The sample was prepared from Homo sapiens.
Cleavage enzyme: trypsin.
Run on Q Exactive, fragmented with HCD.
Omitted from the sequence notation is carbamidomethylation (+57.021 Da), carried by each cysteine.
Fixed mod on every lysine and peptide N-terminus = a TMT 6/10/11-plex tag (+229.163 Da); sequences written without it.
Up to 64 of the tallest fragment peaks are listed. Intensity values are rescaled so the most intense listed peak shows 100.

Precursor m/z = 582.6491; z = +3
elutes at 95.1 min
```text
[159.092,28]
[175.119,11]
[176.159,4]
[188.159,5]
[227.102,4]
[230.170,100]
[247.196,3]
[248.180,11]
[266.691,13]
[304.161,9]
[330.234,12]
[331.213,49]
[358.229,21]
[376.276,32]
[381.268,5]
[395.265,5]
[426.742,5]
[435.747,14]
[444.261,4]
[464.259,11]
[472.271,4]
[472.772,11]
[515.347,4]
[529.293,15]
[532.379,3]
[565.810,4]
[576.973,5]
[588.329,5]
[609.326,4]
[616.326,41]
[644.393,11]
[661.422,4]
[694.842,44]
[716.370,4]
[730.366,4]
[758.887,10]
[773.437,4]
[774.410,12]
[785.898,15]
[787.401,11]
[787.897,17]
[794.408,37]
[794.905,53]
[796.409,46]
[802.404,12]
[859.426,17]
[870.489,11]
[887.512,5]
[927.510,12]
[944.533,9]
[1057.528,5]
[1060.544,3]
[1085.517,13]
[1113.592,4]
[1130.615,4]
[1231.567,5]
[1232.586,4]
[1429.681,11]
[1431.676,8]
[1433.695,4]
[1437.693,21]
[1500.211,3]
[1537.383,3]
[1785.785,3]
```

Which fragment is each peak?
| m/z | ion |
|---|---|
| 159.092 | Imm-W |
| 227.102 | internal PE |
| 230.170 | tag ion |
| 266.691 | y2++ |
| 330.234 | a1 |
| 331.213 | y3++ |
| 358.229 | b1 |
| 376.276 | y1 |
| 435.747 | y5-NH3++ |
| 444.261 | y5++ |
| 464.259 | y6-NH3++ |
| 472.271 | b2 |
| 472.772 | y6++ |
| 515.347 | y2-NH3 |
| 529.293 | b3 |
| 532.379 | y2 |
| 565.810 | y7++ |
| 576.973 | p-NH3+++ |
| 588.329 | a4 |
| 609.326 | y8++ |
| 616.326 | b4 |
| 644.393 | y3-NH3 |
| 661.422 | y3 |
| 773.437 | y4-NH3 |
| 774.410 | a5 |
| 802.404 | b5 |
| 859.426 | b6 |
| 870.489 | y5-NH3 |
| 887.512 | y5 |
| 927.510 | y6-NH3 |
| 944.533 | y6 |
| 1057.528 | a8 |
| 1085.517 | b8 |
| 1113.592 | y7-NH3 |
| 1130.615 | y7 |

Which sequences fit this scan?
QNGSWGPEERK
P(correct): 99%

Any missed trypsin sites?
1 missed, following R10.